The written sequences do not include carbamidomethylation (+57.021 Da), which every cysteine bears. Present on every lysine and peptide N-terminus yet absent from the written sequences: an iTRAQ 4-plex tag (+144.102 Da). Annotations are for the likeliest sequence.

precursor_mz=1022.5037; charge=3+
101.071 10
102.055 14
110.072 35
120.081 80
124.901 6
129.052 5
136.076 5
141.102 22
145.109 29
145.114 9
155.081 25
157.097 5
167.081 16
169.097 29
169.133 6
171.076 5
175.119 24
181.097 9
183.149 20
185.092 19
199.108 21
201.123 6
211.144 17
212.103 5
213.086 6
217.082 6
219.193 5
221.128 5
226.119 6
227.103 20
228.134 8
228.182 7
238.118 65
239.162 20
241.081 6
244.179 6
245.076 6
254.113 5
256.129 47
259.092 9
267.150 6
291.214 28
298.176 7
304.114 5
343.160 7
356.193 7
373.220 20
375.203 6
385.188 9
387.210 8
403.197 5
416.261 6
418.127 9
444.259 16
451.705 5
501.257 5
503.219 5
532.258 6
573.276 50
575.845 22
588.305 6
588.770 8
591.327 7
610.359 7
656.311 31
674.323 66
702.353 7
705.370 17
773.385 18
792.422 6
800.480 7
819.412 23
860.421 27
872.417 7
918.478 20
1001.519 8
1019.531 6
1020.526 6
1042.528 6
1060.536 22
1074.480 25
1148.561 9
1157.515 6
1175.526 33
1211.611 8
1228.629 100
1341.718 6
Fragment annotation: 175.12: y1 +R; 373.22: y3 +PT; 588.31: y5 +NT; 702.35: y6 +N; 773.39: y7 +A; 860.42: y8 +S; 1060.54: y10 +SL; 1228.63: y12 +PA; 1341.72: y13 +L; 387.21: b2 +NQ; 573.28: b4 +GE; 674.32: b5 +T; 872.42: b7 +PT; 1074.48: b9 +SD; 1175.53: b10 +T; 356.19: y3-NH3; 1042.53: y10-H2O; 1211.61: y12-NH3; 656.31: b5-H2O; 1157.52: b10-H2O; 141.10: int(PA-CO); 155.08: int(PG); 169.10: int(PA); 181.10: int(TP-H2O); 183.15: int(LP-CO); 199.11: int(TP); 201.12: int(SL); 211.14: int(LP); 217.08: int(DT); 238.12: int(TPG-H2O); 256.13: int(TPG); 304.11: int(TSD); 403.20: int(PGTF); 101.07: immonium Q; 102.06: immonium E; 120.08: immonium F; 145.11: tag ion
Candidate: NQGETPTSDTPGTFFLPASLSANNTPTR - confident, 99%
Mods: only the fixed ones; Elemental formula: C129[13C]3H205N36[15N]O47; Theoretical neutral mass: 3064.4860 Da; Explained intensity: 65%; Backbone bonds with an ion: 15 of 27; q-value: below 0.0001; Protein's organism: Mus musculus; Neutral mass: 3064.489 Da; Order not shown by the fragments: N1-Q2, G3-E4, P6-T7, S8-D9, P11-F15, P17-A18, S19-L20, N24-T25, P26-T27

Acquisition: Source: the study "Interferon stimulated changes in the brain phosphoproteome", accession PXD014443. Sample organism: Mus musculus. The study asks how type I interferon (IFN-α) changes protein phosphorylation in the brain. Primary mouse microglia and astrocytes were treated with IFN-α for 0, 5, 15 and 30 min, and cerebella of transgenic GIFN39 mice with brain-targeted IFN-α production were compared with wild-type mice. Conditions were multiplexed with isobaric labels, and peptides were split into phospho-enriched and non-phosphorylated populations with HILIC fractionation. Experimental condition: material: primary astrocytes; extract: singly phosphorylated peptides; fraction: 2. Peptides were generated by digestion with trypsin. MS instrument: Q Exactive.